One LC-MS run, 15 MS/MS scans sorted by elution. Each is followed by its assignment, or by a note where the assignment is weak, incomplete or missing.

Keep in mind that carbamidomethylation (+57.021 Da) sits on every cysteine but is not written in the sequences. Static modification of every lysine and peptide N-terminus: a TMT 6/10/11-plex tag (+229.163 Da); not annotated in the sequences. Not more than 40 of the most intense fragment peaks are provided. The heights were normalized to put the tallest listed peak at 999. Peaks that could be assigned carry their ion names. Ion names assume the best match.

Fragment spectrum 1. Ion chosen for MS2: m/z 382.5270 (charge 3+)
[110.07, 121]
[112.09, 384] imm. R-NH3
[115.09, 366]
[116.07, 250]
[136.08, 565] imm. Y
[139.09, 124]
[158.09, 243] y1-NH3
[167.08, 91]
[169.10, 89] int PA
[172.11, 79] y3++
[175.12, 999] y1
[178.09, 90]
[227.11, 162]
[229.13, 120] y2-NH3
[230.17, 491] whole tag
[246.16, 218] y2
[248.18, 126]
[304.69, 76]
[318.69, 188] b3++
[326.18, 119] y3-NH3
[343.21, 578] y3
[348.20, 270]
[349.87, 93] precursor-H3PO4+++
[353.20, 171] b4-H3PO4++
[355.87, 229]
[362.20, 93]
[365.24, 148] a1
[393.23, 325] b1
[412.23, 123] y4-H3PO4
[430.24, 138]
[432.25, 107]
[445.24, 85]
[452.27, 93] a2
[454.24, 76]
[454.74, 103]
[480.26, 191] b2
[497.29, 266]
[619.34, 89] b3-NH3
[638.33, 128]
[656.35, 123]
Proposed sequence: YSRS(+79.97)PAR
How sure: confident
Next best: n/a
PTMs: phosphorylation on S4
Matched intensity: 64%
Protein's organism: Homo sapiens

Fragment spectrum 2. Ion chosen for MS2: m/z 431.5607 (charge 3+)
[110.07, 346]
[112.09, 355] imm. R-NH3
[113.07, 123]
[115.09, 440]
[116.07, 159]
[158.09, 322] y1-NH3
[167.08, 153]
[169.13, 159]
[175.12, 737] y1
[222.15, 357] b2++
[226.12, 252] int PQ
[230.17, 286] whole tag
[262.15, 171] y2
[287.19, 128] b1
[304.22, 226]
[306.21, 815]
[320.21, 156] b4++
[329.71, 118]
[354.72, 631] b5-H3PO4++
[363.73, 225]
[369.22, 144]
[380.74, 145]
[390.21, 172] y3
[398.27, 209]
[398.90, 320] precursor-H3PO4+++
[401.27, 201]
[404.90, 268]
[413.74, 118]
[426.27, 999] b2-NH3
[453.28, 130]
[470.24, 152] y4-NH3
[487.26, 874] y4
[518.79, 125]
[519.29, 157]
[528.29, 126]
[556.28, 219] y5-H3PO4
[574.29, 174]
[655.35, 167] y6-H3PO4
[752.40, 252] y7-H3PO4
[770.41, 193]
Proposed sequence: GRPVS(+79.97)PQSR
How sure: confident
Next best: n/a
PTMs: phosphorylation on S5
Matched intensity: 58%
Protein's organism: Homo sapiens

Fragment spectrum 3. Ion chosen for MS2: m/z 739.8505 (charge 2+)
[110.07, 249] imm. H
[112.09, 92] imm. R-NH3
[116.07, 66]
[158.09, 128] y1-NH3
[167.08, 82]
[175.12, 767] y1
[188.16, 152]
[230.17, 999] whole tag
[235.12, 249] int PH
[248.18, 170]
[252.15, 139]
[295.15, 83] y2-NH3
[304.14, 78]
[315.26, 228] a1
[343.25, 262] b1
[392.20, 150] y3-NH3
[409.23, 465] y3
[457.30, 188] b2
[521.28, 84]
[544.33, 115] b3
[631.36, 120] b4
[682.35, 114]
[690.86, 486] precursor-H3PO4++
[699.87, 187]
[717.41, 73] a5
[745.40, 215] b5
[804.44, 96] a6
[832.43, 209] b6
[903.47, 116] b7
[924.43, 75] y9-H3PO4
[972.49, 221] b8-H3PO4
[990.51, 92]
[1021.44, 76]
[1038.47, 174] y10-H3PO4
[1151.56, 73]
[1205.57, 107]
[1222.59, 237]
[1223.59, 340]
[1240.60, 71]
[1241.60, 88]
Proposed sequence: LNSSNSAS(+79.97)PHR
How sure: confident
Next best: n/a
PTMs: phosphorylation on S8
Matched intensity: 73%
Protein's organism: Homo sapiens

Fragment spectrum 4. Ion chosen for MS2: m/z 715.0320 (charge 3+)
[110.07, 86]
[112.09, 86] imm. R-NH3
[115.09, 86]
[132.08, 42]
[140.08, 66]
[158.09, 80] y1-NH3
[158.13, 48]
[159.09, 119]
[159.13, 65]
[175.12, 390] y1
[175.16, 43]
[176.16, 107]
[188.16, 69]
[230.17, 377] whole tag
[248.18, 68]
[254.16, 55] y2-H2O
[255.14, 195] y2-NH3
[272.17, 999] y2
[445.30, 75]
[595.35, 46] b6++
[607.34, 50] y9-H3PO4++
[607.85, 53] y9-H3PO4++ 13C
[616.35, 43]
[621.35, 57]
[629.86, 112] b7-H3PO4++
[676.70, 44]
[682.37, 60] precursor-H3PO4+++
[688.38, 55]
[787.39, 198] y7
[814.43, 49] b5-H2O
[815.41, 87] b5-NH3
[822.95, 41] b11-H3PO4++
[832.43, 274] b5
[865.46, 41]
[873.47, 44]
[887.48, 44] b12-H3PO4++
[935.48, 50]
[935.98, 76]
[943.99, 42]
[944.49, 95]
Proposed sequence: TRETDKS(+79.97)PTSTEPR
How sure: fairly confident
Next best: n/a
PTMs: phosphorylation on S7
Matched intensity: 69%
Protein's organism: Homo sapiens

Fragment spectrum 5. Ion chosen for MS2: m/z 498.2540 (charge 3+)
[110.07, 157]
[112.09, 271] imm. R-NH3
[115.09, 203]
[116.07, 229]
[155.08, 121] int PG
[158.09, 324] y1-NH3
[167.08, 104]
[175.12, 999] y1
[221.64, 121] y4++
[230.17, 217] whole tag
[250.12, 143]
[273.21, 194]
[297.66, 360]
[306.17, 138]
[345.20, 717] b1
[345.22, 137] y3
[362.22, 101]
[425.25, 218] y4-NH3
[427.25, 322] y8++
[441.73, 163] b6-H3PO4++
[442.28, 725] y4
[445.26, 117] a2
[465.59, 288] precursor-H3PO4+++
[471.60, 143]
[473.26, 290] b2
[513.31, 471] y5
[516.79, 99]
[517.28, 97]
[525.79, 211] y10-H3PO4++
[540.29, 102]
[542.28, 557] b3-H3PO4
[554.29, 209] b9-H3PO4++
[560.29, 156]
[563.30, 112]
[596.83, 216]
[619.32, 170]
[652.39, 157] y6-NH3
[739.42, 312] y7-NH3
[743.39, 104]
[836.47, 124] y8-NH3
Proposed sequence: DQS(+79.97)PSRAPGLR
How sure: confident
Next best: n/a
PTMs: phosphorylation on S3
Matched intensity: 71%
Protein's organism: Homo sapiens

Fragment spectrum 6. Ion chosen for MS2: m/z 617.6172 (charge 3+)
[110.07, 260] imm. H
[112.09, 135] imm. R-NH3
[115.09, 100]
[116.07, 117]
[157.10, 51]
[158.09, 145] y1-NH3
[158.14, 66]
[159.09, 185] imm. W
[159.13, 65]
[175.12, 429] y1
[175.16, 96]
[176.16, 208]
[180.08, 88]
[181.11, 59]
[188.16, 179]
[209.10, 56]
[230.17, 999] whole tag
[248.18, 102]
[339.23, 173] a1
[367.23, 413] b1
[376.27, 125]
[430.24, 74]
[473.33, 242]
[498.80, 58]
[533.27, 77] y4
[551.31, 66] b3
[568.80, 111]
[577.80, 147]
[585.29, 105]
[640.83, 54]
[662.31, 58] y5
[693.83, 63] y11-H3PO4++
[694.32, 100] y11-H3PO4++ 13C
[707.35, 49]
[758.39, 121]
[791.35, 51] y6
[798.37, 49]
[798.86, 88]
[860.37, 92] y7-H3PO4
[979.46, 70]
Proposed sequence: HPSWRS(+79.97)EETQER
How sure: fairly confident
Next best: n/a
PTMs: phosphorylation on S6
Matched intensity: 57%
Protein's organism: Homo sapiens

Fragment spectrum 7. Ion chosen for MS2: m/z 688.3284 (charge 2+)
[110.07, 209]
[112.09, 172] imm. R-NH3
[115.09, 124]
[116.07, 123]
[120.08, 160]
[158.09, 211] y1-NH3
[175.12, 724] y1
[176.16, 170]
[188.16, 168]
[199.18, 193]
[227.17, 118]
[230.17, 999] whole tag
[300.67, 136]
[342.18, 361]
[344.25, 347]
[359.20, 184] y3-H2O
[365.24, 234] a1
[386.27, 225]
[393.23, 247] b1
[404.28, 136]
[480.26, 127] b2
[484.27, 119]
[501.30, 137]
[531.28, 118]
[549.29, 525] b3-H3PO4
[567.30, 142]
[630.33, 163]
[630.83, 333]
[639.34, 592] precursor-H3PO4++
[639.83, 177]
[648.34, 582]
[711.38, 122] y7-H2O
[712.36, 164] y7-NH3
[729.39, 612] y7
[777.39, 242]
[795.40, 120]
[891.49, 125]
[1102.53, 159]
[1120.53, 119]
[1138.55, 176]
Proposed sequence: YSS(+79.97)PPASTTR
How sure: leaning
Next best: YSSPPASTT(+79.97)R (doubtful); YSSPPAST(+79.97)TR (doubtful)
The site of the modification is ambiguous.
Protein's organism: Homo sapiens

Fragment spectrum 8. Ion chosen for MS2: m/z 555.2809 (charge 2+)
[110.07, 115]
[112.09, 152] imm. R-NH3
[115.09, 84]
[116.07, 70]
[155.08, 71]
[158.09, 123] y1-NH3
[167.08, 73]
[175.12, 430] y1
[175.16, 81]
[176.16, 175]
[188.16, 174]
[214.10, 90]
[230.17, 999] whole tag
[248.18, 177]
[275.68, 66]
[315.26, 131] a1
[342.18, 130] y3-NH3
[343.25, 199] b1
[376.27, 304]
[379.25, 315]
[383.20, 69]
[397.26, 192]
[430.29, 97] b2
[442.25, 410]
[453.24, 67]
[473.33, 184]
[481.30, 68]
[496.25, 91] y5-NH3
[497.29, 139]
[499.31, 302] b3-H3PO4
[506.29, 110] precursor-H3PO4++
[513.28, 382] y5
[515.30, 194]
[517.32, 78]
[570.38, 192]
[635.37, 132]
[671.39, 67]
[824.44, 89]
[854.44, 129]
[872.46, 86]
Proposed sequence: LSS(+79.97)PGPSR
How sure: confident
Next best: n/a
PTMs: phosphorylation on S3
Matched intensity: 45%
Protein's organism: Homo sapiens

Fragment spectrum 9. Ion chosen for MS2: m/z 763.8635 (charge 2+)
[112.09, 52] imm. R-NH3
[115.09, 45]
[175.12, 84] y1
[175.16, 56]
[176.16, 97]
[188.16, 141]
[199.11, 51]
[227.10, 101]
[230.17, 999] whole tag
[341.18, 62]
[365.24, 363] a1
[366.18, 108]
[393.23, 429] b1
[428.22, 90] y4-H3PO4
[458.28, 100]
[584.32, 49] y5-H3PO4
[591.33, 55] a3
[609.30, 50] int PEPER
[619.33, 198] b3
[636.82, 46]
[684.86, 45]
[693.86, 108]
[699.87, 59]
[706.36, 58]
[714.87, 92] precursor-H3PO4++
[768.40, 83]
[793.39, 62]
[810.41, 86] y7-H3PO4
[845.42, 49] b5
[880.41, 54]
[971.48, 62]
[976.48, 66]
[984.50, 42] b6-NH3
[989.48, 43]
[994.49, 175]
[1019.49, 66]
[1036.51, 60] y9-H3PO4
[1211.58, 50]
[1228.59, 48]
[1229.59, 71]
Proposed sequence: YPEPERPS(+79.97)SR
How sure: tentative
Next best: YPEPERPSS(+79.97)R (tentative)
The site of the modification is ambiguous.
Protein's organism: Homo sapiens

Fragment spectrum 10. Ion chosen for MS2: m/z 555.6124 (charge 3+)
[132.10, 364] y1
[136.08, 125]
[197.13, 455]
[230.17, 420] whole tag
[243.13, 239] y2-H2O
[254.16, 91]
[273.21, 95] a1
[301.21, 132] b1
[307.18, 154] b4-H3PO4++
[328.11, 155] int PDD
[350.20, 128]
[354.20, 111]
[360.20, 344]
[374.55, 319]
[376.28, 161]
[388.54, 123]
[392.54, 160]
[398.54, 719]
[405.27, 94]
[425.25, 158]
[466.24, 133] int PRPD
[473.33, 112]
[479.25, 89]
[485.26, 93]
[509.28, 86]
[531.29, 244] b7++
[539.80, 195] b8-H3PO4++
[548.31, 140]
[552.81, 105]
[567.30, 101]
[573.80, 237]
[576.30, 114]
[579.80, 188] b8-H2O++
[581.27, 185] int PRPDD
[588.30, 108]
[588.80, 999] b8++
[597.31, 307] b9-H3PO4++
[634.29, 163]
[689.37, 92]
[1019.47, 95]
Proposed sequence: ASS(+79.97)RPRPDDLEI
How sure: tentative
Next best: AS(+79.97)SRPRPDDLEI (tentative)
The site of the modification is ambiguous.
Protein's organism: Homo sapiens

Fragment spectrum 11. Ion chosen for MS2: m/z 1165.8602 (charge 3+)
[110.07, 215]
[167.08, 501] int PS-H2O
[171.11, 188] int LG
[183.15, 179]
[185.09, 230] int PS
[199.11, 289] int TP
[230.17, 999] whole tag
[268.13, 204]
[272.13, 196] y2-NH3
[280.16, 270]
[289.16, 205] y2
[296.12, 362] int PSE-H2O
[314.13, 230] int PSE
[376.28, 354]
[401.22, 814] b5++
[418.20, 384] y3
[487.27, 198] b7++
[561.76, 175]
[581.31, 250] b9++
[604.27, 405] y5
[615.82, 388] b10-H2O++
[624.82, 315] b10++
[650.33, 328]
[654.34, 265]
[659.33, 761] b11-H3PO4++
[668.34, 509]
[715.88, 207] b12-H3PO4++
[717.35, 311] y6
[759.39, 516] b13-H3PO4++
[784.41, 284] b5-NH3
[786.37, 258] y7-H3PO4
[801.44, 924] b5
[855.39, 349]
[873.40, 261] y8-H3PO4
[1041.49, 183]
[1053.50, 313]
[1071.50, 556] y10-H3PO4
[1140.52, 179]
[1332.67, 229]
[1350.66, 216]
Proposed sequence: RNSVDTATSSS(+79.97)LSTPSEPLSPTSS(+79.97)LGEERN
How sure: doubtful
Next best: RNSVDTATSS(+79.97)SLSTPSEPLSPTSS(+79.97)LGEERN (doubtful); RNSVDTATSSSLS(+79.97)TPSEPLSPTSS(+79.97)LGEERN (doubtful); RNSVDTATSSSLSTPSEPLS(+79.97)PTSS(+79.97)LGEERN (doubtful)
The site of the modification is ambiguous.

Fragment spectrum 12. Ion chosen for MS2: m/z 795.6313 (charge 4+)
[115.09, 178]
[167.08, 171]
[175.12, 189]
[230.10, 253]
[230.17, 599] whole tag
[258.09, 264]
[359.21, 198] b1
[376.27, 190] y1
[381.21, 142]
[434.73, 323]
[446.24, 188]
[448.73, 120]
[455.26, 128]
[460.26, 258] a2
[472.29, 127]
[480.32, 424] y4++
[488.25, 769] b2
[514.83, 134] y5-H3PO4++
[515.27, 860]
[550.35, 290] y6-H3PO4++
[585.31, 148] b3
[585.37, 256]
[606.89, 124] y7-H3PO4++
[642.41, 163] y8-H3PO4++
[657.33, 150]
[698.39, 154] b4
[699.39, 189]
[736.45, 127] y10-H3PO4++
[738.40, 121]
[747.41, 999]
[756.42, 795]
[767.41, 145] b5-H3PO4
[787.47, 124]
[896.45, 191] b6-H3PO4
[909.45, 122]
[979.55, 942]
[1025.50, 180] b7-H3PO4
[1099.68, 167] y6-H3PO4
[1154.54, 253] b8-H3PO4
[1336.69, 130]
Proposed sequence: EEPLS(+79.97)EEEPCTSTAIAS(+79.97)PEKK
How sure: confident
Next best: n/a
PTMs: phosphorylation on S5 and phosphorylation on S17
Matched intensity: 40%
Protein's organism: Homo sapiens

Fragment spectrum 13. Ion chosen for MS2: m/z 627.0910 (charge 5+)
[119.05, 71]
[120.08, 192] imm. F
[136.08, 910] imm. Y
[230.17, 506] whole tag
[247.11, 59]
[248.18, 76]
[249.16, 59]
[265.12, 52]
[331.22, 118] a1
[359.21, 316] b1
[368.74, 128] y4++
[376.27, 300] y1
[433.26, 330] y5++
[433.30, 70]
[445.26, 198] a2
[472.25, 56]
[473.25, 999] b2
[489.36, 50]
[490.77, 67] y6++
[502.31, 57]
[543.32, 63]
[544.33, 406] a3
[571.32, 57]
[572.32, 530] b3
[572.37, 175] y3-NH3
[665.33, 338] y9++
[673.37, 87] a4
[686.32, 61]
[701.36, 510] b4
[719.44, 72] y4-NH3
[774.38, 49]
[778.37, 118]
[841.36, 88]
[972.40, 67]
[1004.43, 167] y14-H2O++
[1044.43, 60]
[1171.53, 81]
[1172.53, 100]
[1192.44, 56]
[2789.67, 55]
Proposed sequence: ENVEYIEREES(+79.97)DGEYDEFGRK
How sure: tentative
Next best: ENVEY(+79.97)IEREESDGEYDEFGRK (doubtful)
The site of the modification is ambiguous.
Protein's organism: Homo sapiens

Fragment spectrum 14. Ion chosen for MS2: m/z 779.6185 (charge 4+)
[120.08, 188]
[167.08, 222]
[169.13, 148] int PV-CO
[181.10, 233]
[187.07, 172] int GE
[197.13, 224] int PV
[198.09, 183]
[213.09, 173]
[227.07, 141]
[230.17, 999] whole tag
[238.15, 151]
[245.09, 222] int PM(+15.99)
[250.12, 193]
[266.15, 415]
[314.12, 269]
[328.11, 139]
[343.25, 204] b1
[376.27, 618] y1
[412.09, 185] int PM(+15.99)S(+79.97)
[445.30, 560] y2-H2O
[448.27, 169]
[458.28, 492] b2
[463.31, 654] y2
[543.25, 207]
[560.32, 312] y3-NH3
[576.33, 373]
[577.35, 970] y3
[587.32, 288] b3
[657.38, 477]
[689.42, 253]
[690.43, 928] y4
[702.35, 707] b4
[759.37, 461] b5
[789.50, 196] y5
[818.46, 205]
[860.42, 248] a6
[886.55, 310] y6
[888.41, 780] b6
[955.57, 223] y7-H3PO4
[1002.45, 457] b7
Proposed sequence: IDEDGENTQIEDTEPM(+15.99)S(+79.97)PVLNSK
How sure: leaning
Next best: IDEDGENT(+79.97)QIEDTEPM(+15.99)SPVLNSK (doubtful)
The site of the modification is ambiguous.
Protein's organism: Homo sapiens

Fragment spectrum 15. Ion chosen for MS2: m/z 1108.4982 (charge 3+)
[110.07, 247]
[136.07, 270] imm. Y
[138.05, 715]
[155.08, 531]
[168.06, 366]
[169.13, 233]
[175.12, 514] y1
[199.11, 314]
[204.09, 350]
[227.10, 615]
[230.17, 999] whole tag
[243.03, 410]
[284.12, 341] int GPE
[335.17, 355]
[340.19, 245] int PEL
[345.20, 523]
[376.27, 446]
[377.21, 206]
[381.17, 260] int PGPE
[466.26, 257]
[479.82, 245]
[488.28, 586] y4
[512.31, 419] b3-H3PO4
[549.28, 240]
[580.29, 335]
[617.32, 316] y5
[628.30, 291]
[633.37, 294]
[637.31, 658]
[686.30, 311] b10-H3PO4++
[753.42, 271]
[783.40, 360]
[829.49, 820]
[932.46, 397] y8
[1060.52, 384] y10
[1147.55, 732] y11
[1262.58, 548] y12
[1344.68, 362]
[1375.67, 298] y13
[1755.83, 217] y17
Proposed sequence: RGS(+79.97)TAS(+79.97)QYDNVPGPELDSGASVEEALER
How sure: doubtful
Next best: RGSTAS(+79.97)QY(+79.97)DNVPGPELDSGASVEEALER (doubtful); RGS(+79.97)TASQY(+79.97)DNVPGPELDSGASVEEALER (doubtful); RGST(+79.97)ASQY(+79.97)DNVPGPELDSGASVEEALER (doubtful)
The site of the modification is ambiguous.

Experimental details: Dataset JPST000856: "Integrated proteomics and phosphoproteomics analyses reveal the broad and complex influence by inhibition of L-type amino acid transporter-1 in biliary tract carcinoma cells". This sample is of Homo sapiens origin. Enzyme: trypsin. Mass spectrometer: Q Exactive.